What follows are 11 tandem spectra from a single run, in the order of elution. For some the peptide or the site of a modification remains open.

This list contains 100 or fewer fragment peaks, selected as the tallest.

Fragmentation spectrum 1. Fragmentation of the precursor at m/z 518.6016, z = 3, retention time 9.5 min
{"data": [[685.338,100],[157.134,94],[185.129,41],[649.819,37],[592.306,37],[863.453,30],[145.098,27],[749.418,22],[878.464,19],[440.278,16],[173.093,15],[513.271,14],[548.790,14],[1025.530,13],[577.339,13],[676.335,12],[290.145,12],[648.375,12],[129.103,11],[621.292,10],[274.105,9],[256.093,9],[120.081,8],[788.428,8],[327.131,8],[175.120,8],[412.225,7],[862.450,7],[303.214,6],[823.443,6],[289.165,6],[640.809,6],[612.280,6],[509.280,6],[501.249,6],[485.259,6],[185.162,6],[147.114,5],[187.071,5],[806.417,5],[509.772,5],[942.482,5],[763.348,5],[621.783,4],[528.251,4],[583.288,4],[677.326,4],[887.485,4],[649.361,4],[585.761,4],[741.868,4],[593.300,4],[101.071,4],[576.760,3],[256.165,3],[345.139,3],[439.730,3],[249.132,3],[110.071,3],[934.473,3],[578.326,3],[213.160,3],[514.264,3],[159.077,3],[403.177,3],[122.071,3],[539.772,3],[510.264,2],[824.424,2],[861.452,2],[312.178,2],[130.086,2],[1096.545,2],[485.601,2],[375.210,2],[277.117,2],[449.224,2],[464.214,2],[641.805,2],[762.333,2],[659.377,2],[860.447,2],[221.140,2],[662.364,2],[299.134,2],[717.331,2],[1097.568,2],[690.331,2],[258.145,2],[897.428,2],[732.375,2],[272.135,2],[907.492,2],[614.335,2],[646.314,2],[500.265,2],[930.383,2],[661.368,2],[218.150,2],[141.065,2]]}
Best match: ALADSAFETAHHRK (99%)
Molecular formula: C67H104N22O21
Calculated mass: 1552.7746 Da
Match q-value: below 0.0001
Explained peaks:
110.071: immonium H
120.081: immonium F
129.103: y1-H2O
130.086: y1-NH3
141.065: int SA-H2O
145.098: int TA-CO
147.114: y1
157.134: a2
159.077: int SA
173.093: int TA
185.129: b2
187.071: int AD
256.093: int ADS-H2O
256.165: b3
274.105: int ADS
289.165: y4++
303.214: y2
375.210: y6++
439.730: y7++
440.278: y3
513.271: y8++
539.772: y9-H2O++
548.790: y9++
577.339: y4
583.288: y10-H2O++
592.306: y10++
640.809: y11-H2O++
648.375: y5
649.819: y11++
676.335: b7
685.338: y12++
741.868: y13++
749.418: y6
860.447: y7-H2O
861.452: y7-NH3
878.464: y7
1025.530: y8
1096.545: y9

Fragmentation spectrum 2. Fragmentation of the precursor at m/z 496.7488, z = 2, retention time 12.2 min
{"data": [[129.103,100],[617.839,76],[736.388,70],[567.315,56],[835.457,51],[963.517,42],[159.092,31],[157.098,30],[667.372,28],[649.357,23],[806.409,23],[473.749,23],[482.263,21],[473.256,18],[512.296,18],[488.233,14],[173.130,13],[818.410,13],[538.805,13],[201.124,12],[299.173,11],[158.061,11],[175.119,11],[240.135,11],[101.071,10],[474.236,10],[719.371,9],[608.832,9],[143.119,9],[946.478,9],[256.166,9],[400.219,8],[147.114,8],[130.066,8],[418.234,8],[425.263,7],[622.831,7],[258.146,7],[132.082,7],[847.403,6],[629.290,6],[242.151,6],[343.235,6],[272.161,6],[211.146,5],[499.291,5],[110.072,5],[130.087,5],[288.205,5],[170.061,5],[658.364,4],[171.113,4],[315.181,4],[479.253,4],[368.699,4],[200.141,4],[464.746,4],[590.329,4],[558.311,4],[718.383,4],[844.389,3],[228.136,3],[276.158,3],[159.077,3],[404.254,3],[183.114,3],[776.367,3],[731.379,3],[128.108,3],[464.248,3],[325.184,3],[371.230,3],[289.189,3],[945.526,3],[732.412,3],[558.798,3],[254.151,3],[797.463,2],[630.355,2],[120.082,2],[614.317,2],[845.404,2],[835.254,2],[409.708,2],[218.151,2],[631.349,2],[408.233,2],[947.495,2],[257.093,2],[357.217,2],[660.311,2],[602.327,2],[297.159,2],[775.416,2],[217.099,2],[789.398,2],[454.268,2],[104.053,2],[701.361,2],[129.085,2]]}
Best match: WSEWKEK (90%)
Molecular formula: C47H65N11O13
Calculated mass: 991.4763 Da
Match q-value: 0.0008
Explained peaks:
129.103: y1-H2O
130.087: y1-NH3
147.114: y1
159.092: immonium W
258.146: y2-H2O
276.158: y2
404.254: y3
488.233: precursor-NH3++
590.329: y4
701.361: y5-H2O
719.371: y5
806.409: y6
Looks chimeric with: GVVTGIQVSHSHIR, 3+, precursor 497.28. Ions: b2 157.098, y1 175.119, b3 256.166, y2 288.205, b4 357.217, y3 425.263, y4 512.296, y5 649.357, y6 736.388, y7 835.457, y8 963.517

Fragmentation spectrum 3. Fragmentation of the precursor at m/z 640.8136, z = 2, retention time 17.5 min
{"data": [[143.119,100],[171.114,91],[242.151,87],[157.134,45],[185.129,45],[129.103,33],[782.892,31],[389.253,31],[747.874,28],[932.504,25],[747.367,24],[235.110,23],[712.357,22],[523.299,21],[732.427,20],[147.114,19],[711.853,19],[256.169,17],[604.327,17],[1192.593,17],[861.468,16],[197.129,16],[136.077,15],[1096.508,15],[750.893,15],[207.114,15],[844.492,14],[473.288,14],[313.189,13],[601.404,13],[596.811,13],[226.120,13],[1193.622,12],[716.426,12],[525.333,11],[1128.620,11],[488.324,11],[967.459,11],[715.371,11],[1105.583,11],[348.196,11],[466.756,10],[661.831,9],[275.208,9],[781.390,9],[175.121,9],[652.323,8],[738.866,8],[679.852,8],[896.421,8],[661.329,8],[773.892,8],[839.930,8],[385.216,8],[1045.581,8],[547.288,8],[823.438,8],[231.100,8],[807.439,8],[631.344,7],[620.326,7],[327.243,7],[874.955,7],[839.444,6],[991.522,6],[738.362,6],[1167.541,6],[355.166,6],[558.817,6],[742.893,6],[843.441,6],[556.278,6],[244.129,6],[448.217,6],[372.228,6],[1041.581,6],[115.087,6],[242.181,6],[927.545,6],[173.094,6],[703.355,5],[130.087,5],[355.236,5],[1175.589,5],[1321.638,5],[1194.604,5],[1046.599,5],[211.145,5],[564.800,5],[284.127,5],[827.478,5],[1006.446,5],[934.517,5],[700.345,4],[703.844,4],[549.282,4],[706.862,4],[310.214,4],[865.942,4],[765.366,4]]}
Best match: IAEADSFVGTDR (90%)
Molecular formula: C54H85N15O21
Calculated mass: 1279.6044 Da
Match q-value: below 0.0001
Explained peaks:
157.134: a2
175.121: y1
185.129: b2
385.216: b4
448.217: y4
547.288: y5
781.390: y7
896.421: y8
967.459: y9
1096.508: y10
1167.541: y11
Looks chimeric with: GLALAATESNM(ox)QDLVNKK, 3+, precursor 640.34. Ions: y1 147.114, b2 171.114, b3 242.151, y2 275.208, b4 355.236, y3 389.253, y4 488.324, y9 1105.583

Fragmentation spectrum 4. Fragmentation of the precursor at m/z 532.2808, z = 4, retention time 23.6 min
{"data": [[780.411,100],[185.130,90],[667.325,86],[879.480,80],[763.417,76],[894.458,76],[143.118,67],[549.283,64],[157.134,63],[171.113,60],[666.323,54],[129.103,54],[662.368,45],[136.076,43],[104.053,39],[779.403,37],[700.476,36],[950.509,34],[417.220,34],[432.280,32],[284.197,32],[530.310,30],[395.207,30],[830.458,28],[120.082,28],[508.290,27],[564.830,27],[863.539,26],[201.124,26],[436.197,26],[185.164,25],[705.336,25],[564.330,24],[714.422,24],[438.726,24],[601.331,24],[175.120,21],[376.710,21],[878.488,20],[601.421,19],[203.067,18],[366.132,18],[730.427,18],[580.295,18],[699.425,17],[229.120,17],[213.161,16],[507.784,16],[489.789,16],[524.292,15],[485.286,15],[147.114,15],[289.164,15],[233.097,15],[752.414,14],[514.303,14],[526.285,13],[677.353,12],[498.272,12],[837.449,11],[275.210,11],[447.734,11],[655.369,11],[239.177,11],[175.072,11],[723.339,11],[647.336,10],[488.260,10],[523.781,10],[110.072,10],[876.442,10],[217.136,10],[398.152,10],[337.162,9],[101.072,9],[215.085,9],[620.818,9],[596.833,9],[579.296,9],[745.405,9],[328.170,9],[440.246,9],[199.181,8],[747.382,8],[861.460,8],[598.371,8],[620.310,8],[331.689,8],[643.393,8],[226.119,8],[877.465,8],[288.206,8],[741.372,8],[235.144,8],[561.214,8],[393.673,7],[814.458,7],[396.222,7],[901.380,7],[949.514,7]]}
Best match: MEHYPQNVLGDKLSPELR (90%)
Molecular formula: C93H148N26O29S
Calculated mass: 2125.0626 Da
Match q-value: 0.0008
Explained peaks:
101.072: immonium Q
104.053: immonium M
110.072: immonium H
136.076: immonium Y
175.120: y1
233.097: a2
288.206: y2
393.673: b6++
398.152: b3
507.784: y9++
514.303: y4
561.214: b4
564.330: y10++
564.830: y10++ iso1
601.331: y5
662.368: y12-NH3++
714.422: y6
Looks chimeric with: LAVLSFNGNK, 2+, precursor 531.80. Ions: y1 147.114, b2 185.130, b3 284.197, y5 579.296, y6 666.323, y9 949.514

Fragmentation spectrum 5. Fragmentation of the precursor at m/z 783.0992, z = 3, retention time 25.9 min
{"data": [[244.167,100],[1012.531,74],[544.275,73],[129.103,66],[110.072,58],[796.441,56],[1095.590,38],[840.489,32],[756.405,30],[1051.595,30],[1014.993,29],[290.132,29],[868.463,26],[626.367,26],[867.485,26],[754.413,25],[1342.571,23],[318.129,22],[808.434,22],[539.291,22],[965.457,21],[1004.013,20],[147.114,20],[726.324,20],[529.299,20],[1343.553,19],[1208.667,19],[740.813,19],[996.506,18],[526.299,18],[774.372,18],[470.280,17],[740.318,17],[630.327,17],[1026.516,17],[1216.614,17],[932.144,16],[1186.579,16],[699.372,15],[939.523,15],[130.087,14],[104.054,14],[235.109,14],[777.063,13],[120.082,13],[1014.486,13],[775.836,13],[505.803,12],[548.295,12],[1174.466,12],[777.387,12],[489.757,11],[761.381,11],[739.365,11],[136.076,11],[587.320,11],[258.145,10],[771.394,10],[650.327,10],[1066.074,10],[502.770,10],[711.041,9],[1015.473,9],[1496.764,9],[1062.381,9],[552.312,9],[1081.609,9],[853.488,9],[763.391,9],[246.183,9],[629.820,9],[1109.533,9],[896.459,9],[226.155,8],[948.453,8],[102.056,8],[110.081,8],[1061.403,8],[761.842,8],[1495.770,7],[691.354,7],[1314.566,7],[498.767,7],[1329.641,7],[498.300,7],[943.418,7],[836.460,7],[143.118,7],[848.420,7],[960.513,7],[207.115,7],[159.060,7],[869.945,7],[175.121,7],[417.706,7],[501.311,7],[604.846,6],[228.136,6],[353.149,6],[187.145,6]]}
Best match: RVEIQPGDTVIISANPIPGNEK (90%)
Molecular formula: C102H171N29O34
Calculated mass: 2346.2543 Da
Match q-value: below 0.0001
Explained peaks:
102.056: immonium E
129.103: y1-H2O
130.087: y1-NH3
147.114: y1
258.145: y2-H2O
489.757: b9-H2O++
498.300: b4
498.767: b9++
539.291: b10-H2O++
544.275: y5
548.295: b10++
604.846: b11++
626.367: b5
754.413: y7
868.463: y8
996.506: b9
1026.516: y10
1095.590: b10
1208.667: b11

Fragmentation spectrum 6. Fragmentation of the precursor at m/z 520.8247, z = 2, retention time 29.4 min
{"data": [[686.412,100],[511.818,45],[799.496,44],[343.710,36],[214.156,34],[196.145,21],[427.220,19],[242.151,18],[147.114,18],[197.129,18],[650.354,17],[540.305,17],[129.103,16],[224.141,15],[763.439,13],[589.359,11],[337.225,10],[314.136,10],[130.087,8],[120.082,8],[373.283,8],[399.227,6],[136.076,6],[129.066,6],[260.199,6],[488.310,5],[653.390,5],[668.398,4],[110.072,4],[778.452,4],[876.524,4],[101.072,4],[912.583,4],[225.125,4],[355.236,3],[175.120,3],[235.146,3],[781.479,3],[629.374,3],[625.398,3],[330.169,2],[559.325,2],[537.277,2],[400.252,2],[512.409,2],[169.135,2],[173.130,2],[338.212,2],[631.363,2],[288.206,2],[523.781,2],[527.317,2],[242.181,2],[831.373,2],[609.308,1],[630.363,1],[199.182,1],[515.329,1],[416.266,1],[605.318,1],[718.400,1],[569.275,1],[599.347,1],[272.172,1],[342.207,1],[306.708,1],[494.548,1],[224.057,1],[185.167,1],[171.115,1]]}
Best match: QILPTDLLK (99%)
Molecular formula: C48H85N11O14
Calculated mass: 1039.6277 Da
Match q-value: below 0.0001
Explained peaks:
101.072: a1
129.103: y1-H2O
130.087: y1-NH3
147.114: y1
214.156: a2
224.141: b2-H2O
225.125: b2-NH3
242.151: b2
260.199: y2
314.136: int PTD
330.169: int TDL
337.225: b3-H2O
338.212: b3-NH3
342.207: int DLL
343.710: y6++
355.236: b3
373.283: y3
400.252: y7++
427.220: int LPTD
488.310: y4
511.818: precursor-H2O++
540.305: int PTDLL
589.359: y5
650.354: b6-H2O
668.398: y6-H2O
686.412: y6
763.439: b7-H2O
781.479: y7-H2O
799.496: y7
876.524: b8-H2O
912.583: y8

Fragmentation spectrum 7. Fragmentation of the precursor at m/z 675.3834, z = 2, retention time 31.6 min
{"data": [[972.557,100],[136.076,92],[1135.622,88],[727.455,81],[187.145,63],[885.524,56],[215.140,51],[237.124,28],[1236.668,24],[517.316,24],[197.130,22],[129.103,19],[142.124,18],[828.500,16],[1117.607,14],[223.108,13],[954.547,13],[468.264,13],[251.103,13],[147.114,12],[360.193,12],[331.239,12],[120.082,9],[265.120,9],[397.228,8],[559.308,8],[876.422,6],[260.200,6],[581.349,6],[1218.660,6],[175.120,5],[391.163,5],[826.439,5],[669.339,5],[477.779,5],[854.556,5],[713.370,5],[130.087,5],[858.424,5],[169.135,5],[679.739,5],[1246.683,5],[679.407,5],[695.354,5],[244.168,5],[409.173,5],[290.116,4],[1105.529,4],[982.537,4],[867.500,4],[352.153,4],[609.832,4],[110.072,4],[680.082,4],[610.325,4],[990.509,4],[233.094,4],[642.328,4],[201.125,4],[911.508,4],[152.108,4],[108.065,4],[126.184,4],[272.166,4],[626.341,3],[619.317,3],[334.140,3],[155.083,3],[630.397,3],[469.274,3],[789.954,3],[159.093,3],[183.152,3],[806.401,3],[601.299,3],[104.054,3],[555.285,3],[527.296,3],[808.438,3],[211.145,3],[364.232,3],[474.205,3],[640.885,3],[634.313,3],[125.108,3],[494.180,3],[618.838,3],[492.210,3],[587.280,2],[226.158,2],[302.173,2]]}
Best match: ITYSGTPLWALK (99%)
Molecular formula: C65H100N14O17
Calculated mass: 1348.7391 Da
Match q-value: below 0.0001
Explained peaks:
129.103: y1-H2O
130.087: y1-NH3
136.076: immonium Y
147.114: y1
159.093: immonium W
183.152: int PL-CO
187.145: a2
197.130: b2-H2O
211.145: int PL
215.140: b2
223.108: int YS-CO
233.094: int YS-H2O
237.124: int TY-CO
251.103: int YS
260.200: y2
265.120: int TY
331.239: y3
334.140: int TYS-H2O
352.153: int TYS
360.193: b3-H2O
364.232: y6++
397.228: int PLW
409.173: int TYSG
468.264: int PLWA
477.779: y9-H2O++
517.316: y4
559.308: y10-H2O++
581.349: int PLWAL
609.832: y11-H2O++
610.325: y11-NH3++
618.838: y11++
630.397: y5
727.455: y6
828.500: y7
885.524: y8
954.547: y9-H2O
972.557: y9
1117.607: y10-H2O
1135.622: y10
1218.660: y11-H2O
1236.668: y11

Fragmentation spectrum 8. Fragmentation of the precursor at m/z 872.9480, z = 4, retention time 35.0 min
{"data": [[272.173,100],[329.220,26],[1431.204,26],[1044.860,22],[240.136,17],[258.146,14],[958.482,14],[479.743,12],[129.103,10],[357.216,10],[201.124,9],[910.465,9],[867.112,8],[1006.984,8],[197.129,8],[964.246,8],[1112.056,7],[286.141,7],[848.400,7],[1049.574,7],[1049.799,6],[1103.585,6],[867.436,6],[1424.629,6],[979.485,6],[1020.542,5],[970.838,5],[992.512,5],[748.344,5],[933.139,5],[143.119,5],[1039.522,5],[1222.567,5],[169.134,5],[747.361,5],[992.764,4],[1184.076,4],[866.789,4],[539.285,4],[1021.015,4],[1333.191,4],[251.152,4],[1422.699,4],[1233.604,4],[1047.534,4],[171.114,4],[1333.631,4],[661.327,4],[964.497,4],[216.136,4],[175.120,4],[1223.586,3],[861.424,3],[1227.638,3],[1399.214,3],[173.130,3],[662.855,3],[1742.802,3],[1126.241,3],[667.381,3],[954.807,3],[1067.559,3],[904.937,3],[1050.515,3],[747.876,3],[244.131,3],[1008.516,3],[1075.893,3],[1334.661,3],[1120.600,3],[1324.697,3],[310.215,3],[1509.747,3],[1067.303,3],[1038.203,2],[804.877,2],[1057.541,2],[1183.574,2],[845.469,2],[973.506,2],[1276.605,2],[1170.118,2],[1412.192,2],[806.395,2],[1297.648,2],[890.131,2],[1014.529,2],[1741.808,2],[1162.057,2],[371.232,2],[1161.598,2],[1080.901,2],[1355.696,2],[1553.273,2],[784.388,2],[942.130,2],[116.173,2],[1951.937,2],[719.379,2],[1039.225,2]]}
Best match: ISGVPVINDKNEPIGFISDGDIMSNIGYRDPR (99%)
Molecular formula: C152H242N42O50S
Calculated mass: 3487.7406 Da
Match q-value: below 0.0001
Explained peaks:
173.130: a2
175.120: y1
201.124: b2
240.136: b3-H2O
244.131: int SGV
258.146: b3
272.173: y2
310.215: int PVI
329.220: a4
357.216: b4
539.285: y9++
667.381: int PVINDK
747.361: y13++
804.877: y14++
848.400: y15++
904.937: y16++
973.506: y8-NH3
979.485: y26+++
1006.984: y18++
1044.860: y28+++
1112.056: y20++
1120.600: b11-NH3
1233.604: y22++
1297.648: y23++
1412.192: y25++
1509.747: y27-NH3++
Looks chimeric with: VADLIDANAEKLAMIETLDNGKPIRETTGIDVPLSSDHFR, 5+, precursor 873.86. Ions: b2 171.114, b3 286.141, y6 748.344, y7 861.424, y8 958.482

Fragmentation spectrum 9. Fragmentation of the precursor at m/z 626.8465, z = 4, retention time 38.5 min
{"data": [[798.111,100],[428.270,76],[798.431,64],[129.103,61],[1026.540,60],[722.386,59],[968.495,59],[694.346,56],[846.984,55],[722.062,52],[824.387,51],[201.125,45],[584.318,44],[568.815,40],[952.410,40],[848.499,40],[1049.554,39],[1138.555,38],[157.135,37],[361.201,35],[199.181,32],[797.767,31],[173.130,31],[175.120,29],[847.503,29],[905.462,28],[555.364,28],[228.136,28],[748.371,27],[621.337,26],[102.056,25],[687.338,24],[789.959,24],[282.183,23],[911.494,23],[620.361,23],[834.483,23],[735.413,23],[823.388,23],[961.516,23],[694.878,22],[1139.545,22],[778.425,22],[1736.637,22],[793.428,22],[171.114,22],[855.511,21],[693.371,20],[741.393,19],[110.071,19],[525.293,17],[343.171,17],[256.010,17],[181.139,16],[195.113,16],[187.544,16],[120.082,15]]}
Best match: LGGILEIYEKFVGDDPKKVPMR (90%)
Molecular formula: C115H186N28O32S
Calculated mass: 2503.3509 Da
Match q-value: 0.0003
Explained peaks:
102.056: immonium E
120.082: immonium F
171.114: b2
175.120: y1
228.136: b3
428.270: y7++
621.337: y11++
694.878: y12++
722.062: y18+++
797.767: y21+++
961.516: y16++

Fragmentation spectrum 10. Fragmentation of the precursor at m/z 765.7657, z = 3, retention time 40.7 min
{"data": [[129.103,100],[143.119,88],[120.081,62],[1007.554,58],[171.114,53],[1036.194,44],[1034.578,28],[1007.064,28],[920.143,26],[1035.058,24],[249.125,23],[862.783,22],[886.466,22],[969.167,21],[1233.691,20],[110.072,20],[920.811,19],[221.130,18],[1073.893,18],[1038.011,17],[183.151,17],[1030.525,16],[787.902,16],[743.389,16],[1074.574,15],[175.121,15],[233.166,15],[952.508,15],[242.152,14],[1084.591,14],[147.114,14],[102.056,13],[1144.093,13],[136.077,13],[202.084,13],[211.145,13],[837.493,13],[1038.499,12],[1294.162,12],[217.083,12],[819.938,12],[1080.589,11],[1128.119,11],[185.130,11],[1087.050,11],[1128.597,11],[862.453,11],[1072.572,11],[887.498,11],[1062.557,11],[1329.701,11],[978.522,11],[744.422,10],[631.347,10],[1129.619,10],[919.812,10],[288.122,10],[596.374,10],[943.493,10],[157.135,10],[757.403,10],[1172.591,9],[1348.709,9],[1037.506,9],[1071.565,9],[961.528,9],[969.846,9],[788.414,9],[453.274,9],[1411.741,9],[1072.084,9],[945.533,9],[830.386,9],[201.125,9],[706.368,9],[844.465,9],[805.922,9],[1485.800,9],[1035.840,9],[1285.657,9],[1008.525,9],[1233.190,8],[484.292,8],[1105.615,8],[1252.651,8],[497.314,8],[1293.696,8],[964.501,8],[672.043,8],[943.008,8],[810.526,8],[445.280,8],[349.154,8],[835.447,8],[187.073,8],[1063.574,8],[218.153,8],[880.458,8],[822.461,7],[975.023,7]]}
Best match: KVLADLAVHDAGAFTELVNLAK (90%)
Molecular formula: C104H171N27O31
Calculated mass: 2294.2634 Da
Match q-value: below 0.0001
Explained peaks:
102.056: immonium E
110.072: immonium H
120.081: immonium F
129.103: y1-H2O
147.114: y1
201.125: y2-NH3
211.145: b2-NH3
218.153: y2
445.280: y4
631.347: b13++
743.389: y14++
819.938: b16++
1034.578: y9
1105.615: y10
1233.691: y12
1348.709: y13

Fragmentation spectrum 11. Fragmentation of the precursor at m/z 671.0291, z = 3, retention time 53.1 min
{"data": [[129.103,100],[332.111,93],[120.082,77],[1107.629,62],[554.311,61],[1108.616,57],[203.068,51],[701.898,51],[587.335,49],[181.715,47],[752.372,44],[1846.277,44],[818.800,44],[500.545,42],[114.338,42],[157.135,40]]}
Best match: SDELFQALGTFVETLKGR (60%) / another sequence or form (40%)
Explained peaks:
120.082: immonium F
203.068: b2
332.111: b3
554.311: y10++
701.898: y13-NH3++
1107.629: y10

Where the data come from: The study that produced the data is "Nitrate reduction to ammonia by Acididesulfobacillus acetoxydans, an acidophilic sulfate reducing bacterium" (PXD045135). Sample source (organism): Acididesulfobacillus acetoxydans. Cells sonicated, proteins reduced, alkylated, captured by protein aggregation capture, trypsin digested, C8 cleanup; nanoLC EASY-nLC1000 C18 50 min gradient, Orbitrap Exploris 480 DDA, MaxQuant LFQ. Experimental condition: strain: DSM 29876; material: cells; medium: anoxic basal medium with glycerol and yeast extract; time: mid-exponential phase; treatment: nitrate as electron acceptor (20 mM nitrate). Proteolysis: trypsin. Fragmentation: HCD; instrument: Orbitrap Exploris 480.